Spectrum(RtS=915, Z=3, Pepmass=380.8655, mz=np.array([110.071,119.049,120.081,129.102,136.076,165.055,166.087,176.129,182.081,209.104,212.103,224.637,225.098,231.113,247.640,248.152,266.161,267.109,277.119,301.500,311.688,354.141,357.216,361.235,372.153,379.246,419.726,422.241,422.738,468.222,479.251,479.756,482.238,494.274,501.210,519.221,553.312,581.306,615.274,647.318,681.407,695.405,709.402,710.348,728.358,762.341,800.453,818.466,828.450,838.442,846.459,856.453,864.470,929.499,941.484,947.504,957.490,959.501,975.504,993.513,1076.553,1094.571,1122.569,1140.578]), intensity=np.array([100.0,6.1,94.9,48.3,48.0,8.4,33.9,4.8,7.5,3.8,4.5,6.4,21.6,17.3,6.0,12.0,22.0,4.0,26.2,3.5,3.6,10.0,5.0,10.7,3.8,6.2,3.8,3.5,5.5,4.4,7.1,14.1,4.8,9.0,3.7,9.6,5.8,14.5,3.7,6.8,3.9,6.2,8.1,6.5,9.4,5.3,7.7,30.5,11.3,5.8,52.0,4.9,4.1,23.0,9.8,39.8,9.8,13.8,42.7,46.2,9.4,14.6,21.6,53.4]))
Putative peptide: HKIDKSHEF, probability 99%
Modified residues: none; Explained intensity: 62%; Cleavages seen: 7 of 8; Protein's organism: Homo sapiens
Ion assignments:
mz,ion
110.071,immonium H
120.081,immonium F
166.087,y1
225.098,internal SH
247.640,b4^2
248.152,b2-18
266.161,b2
267.109,internal HE
277.119,y2-18
311.688,b5^2
354.141,internal SHE
357.216,internal KID
361.235,b3-18
379.246,b3
468.222,internal DKSH
479.251,b8-18^2
482.238,internal KSHE
494.274,b4
501.210,y4-18
519.221,y4
647.318,y5
681.407,a6
709.402,b6
762.341,y6
818.466,a7
828.450,b7-18
846.459,b7
947.504,a8
957.490,b8-18
975.504,b8
1140.578,p

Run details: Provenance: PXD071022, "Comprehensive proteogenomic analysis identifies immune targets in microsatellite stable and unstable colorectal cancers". Source organism: Homo sapiens. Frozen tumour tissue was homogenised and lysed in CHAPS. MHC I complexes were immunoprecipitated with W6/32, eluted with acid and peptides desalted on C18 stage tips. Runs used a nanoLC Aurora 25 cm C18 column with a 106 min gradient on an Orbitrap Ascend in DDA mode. The spectra come from peptides that were not subjected to protease digestion. The peptides were measured on Orbitrap Ascend.